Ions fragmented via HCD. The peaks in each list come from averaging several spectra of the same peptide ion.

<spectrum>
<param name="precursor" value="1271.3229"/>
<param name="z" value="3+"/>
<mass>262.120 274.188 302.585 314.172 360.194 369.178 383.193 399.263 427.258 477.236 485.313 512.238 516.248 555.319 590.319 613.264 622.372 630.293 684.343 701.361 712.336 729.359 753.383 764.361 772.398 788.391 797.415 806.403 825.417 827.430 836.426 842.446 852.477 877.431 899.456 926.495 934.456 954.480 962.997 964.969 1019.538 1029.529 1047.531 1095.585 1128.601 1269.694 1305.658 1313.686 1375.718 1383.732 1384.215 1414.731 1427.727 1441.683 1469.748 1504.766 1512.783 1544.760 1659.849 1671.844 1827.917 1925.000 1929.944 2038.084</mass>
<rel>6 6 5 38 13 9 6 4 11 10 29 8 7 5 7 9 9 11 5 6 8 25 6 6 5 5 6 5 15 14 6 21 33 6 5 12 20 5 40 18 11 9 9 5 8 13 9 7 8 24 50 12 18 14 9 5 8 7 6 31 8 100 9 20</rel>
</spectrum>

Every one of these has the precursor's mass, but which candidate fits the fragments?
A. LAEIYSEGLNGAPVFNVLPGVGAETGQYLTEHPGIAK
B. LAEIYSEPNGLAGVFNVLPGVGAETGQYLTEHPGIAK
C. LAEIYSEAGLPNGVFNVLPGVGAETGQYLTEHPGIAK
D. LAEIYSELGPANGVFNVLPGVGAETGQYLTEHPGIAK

C

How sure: 0.99
Fragment assignments:
  262.120 FN internal
  314.172 b3
  399.263 a4
  427.258 b4
  477.236 AEIY internal
  485.313 y5
  590.319 b5
  622.372 y6
  772.398 y14^2
  788.391 b7-H2O
  806.403 b7
  827.430 y16-H2O^2
  836.426 y16^2
  852.477 y8
  877.431 b8
  934.456 b9
  954.480 y19-NH3^2
  962.997 y19^2
  1019.538 y20^2
  1029.529 b10-H2O
  1047.531 b10
  1128.601 y10
  1313.686 y12
  1414.731 b14
  1544.760 b15-NH3
  1671.844 y16
  1827.917 y18
  1925.000 y19
  2038.084 y20